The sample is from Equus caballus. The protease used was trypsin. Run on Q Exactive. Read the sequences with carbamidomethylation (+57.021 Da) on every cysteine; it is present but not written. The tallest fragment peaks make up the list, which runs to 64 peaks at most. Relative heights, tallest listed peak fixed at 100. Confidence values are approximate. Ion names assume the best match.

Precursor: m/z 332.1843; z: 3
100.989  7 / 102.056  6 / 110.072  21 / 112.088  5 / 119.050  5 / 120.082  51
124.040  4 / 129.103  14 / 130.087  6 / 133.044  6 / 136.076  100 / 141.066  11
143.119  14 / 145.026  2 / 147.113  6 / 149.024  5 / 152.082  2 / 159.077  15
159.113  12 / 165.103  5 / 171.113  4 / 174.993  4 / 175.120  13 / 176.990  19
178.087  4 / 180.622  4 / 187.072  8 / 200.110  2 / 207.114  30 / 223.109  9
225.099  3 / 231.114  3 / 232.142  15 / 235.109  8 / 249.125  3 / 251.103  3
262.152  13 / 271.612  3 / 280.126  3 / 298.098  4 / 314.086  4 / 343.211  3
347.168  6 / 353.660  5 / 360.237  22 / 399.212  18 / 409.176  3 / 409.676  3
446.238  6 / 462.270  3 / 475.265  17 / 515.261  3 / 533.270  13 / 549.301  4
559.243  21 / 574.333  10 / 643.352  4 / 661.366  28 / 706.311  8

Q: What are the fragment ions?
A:
m/z 112.088: imm R-NH3
m/z 129.103: y1-H2O
m/z 130.087: y1-NH3
m/z 136.076: imm Y
m/z 143.119: a2
m/z 147.113: y1
m/z 171.113: b2
m/z 180.622: y3^2+
m/z 343.211: y3-NH3
m/z 360.237: y3
m/z 475.265: y4
m/z 574.333: y5
m/z 643.352: y6-H2O
m/z 661.366: y6

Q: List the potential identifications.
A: VAYSVDGRK
Chance of being right: 99%

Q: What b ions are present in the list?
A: b2.

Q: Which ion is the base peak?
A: The peak at m/z 136.076 comes from imm Y, that is, the immonium ion of tyrosine.

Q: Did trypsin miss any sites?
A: Missed cleavage count: 1; located after R8.